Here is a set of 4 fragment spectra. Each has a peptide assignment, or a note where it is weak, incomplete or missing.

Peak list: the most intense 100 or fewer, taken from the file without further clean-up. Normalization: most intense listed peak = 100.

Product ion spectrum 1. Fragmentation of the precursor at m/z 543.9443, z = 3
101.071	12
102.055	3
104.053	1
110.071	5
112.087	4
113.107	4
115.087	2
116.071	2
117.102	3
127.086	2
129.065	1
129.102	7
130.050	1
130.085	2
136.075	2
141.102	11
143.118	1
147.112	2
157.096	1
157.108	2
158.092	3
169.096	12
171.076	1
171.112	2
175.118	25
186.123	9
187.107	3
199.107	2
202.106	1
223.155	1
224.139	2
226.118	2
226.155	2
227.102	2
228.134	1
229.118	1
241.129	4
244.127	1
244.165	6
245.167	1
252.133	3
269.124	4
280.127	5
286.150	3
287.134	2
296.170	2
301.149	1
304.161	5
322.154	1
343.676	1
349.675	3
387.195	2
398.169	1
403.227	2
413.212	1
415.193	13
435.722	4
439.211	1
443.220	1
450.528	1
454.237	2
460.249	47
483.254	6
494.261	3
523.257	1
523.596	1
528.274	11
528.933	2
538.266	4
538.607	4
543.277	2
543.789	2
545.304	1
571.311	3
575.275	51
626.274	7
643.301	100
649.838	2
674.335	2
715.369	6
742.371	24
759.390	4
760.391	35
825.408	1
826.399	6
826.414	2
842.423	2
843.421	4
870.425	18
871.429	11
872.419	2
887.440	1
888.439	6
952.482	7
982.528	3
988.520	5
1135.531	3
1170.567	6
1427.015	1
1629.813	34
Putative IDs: none found

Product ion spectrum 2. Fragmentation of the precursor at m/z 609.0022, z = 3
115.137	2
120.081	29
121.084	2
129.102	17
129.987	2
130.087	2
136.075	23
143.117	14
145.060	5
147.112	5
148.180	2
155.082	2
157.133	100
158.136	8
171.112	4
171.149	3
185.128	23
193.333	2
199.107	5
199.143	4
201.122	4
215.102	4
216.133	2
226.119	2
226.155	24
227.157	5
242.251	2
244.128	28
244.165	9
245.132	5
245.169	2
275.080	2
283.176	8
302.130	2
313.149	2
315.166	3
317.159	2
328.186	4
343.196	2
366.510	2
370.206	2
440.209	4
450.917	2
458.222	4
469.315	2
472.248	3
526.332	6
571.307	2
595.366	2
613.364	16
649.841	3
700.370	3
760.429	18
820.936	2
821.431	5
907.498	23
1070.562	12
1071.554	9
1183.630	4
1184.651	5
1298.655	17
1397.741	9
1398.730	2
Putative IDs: not identified

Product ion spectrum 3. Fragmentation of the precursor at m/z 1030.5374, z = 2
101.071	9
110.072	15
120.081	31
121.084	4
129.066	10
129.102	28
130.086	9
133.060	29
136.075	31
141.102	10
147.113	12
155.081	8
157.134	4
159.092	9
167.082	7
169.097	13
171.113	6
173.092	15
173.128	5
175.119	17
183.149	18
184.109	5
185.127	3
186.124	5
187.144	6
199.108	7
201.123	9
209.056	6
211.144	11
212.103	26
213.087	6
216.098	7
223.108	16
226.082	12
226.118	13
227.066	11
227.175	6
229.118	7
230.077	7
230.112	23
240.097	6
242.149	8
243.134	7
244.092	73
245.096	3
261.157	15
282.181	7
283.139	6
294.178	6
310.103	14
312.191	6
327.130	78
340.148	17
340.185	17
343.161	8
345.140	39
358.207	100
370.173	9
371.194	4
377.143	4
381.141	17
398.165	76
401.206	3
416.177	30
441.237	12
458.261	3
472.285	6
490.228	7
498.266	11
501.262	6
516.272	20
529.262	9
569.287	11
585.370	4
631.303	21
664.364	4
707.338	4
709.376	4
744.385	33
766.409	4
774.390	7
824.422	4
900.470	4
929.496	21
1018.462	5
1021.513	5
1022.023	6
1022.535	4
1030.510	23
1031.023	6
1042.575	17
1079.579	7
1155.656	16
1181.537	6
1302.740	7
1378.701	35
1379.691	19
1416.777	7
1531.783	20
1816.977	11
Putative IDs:
1) TPIEQLPSDTMVYLLPSR (70%)
Fragment annotation:
- 175.119: y1
- 472.285: y4
- 585.370: y5
- 1079.579: y9
- 1378.701: y12
- 199.108: b2
- 312.191: b3
- 441.237: b4
- 569.287: b5
- 294.178: b3-H2O
- 664.364: b6-H2O
- 171.113: a2
- 101.071: imm. Q
- 136.075: imm. Y

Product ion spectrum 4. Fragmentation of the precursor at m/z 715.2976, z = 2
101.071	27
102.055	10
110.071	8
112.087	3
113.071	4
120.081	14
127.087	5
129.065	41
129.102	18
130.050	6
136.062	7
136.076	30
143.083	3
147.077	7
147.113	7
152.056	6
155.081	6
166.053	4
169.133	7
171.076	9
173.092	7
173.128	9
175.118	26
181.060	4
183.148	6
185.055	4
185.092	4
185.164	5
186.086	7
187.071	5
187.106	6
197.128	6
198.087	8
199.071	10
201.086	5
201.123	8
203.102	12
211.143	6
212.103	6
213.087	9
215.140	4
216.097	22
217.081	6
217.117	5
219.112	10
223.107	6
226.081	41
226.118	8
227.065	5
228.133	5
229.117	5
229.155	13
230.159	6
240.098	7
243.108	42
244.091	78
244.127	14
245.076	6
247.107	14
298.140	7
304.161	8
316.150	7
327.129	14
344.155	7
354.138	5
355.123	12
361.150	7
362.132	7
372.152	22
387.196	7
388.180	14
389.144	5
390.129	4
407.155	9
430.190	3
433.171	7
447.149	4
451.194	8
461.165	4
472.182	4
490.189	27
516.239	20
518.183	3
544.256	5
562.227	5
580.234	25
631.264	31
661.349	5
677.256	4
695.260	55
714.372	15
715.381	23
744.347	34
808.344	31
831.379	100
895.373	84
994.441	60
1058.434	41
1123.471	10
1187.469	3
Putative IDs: no peptide assigned

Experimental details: The digest was prepared with trypsin. Mass spectrometer used: Q Exactive. Peaks come from MaxQuant's processed lists, in which most multiply charged fragments are given as 1+.